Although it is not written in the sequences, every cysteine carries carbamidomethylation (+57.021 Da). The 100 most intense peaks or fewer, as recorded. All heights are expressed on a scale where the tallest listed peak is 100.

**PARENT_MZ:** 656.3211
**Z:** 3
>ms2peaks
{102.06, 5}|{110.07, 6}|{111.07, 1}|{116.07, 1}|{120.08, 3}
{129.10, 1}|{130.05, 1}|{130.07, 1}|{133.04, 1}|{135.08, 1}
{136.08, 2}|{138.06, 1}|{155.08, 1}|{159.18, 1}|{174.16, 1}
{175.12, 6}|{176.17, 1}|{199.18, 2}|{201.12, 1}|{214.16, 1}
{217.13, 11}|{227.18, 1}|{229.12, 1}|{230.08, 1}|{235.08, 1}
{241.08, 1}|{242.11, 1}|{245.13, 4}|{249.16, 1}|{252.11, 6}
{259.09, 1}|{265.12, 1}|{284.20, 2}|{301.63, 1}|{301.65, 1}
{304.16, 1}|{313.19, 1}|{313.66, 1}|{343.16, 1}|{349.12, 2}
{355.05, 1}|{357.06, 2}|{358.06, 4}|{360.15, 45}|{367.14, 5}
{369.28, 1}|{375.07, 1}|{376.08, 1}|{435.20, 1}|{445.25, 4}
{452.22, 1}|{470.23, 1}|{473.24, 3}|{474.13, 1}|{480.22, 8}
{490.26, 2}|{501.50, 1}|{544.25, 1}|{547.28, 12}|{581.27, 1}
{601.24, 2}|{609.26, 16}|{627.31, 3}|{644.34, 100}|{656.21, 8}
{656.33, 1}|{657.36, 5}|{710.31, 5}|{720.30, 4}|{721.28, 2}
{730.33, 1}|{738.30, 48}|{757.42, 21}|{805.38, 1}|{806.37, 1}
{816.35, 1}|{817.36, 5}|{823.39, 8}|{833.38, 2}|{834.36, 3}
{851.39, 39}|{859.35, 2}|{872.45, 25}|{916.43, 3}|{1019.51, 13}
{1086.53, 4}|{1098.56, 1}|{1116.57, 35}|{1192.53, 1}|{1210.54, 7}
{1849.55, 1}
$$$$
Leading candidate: HNDLEEIPFDLPGSVER (99%)
Modifications: none; Formula: C86H131N23O30; Intensity explained: 87%; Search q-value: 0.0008; Order not shown by the fragments: H1-N2, S14-V15
Assigned peaks: 175.12 = y1, 304.16 = y2, 490.26 = y4, 547.28 = y5, 644.34 = y6, 757.42 = y7, 872.45 = y8, 1019.51 = y9, 1116.57 = y10, 252.11 = b2, 367.14 = b3, 480.22 = b4, 609.26 = b5, 738.30 = b6, 851.39 = b7, 1210.54 = b10, 473.24 = y4-NH3, 627.31 = y6-NH3, 313.66 = y6-H2O 2+, 1098.56 = y10-H2O, 235.08 = b2-NH3, 349.12 = b3-H2O, 720.30 = b6-H2O, 721.28 = b6-NH3, 833.38 = b7-H2O, 834.36 = b7-NH3, 1192.53 = b10-H2O, 823.39 = b15-H2O 2+, 452.22 = a4, 581.27 = a5, 710.31 = a6, 155.08 = int(PG), 201.12 = int(DL-CO), 217.13 = int(PF-CO), 229.12 = int(DL), 230.08 = int(ND), 241.08 = int(EE-H2O), 242.11 = int(PGS), 245.13 = int(PF), 259.09 = int(EE), 343.16 = int(NDL), 360.15 = int(PFD), 470.23 = int(PGSVE), 102.06 = imm E, 110.07 = imm H, 120.08 = imm F, 111.07 = imm H isotope

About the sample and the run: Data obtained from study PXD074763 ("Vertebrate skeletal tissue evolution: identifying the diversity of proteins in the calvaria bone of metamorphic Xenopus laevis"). The material is from Xenopus laevis. Sample details: material: calvaria bone (frontoparietal); time: stage NF60 (metamorphic tadpole). The peptides result from digestion with trypsin. What were the spectra measured on? Q Exactive HF-X. Fragments with a clear isotope pattern were recalculated as singly charged ions.